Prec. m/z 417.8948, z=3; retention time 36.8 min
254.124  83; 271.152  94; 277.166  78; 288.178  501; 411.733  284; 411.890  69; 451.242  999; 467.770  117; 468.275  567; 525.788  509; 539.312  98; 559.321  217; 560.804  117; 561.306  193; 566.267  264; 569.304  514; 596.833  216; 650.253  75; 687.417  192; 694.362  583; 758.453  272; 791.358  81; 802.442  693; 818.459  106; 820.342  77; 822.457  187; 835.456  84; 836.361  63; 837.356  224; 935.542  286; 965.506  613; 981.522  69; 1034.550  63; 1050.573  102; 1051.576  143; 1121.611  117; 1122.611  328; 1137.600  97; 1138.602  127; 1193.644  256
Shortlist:
#1 NRYDKKIDSL [0.99]
Mods: none
Chemical formula: C54H90N16O18
Calculated monoisotopic mass: 1250.6619 Da
Error: +0.5 ppm
Cleavages seen: 9 of 9
Protein: Outer dense fiber protein 2 (ODF2, Q5BJF6)
Protein positions: 121-130
Species: Homo sapiens
Measured neutral mass: 1250.663 Da
What each peak is: 254.12 [b2-NH3], 271.15 [b2], 288.18 [c2], 411.73 [c6++], 411.89 [parent-H2O+++], 451.24 [c3], 468.28 [c7++], 525.79 [c8++], 559.32 [z5], 560.80 [y9-NH3++], 561.31 [z9++], 566.27 [c4], 569.30 [c9++], 687.42 [z6], 694.36 [c5], 802.44 [z7], 818.46 [y7], 822.46 [c6], 935.54 [c7], 965.51 [z8], 981.52 [y8], 1050.57 [c8], 1121.61 [z9], 1122.61 [z9+H], 1137.60 [c9], 1138.60 [c9 13C]

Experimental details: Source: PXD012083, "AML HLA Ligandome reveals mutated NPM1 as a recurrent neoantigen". In terms of species, the sample is from Homo sapiens. The spectra come from peptides that were not subjected to protease digestion. Fragment ions were generated by EThcD.